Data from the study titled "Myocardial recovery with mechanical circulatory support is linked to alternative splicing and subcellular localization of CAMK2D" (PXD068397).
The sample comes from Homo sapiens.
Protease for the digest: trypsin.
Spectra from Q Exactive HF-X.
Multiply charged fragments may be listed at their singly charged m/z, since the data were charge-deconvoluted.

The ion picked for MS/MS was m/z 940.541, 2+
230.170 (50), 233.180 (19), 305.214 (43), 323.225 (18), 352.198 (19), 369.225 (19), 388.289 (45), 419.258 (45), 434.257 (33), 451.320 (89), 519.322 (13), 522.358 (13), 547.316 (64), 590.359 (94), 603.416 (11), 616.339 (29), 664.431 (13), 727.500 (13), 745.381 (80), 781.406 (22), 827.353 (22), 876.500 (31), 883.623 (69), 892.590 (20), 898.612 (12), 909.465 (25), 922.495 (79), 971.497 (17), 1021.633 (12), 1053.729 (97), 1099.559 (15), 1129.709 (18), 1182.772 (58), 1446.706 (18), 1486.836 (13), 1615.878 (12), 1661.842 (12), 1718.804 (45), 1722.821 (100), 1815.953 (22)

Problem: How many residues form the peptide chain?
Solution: Its length is 8 residues.

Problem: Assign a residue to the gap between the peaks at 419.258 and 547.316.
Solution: Gap of 128.058 observed, consistent with residue mass 128.059 for glutamine (Q).

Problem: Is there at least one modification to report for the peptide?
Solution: Yes, modified as follows: a TMTpro tag on the N-terminus, trioxidation on C3, a TMTpro tag on K7 and a TMTpro tag on K8.

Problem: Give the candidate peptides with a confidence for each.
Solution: [TMTpro]-NQC[Trioxidation]EGIK[TMTpro]K[TMTpro] (90%)

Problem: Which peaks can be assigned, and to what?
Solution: y1 at 451.320, y2 at 883.623, y4 at 1053.729, y5 at 1182.772, b1 at 419.258, b2 at 547.316, b4 at 827.353, a2 at 519.322, int GIK[TMTpro] at 603.416, cleaved tag at 305.214

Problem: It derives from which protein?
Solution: Exportin-1 (XPO1, O14980), residues 97 to 104.

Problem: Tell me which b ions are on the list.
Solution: b1, b2 and b4.

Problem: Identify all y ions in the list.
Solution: y1, y2, y4 and y5.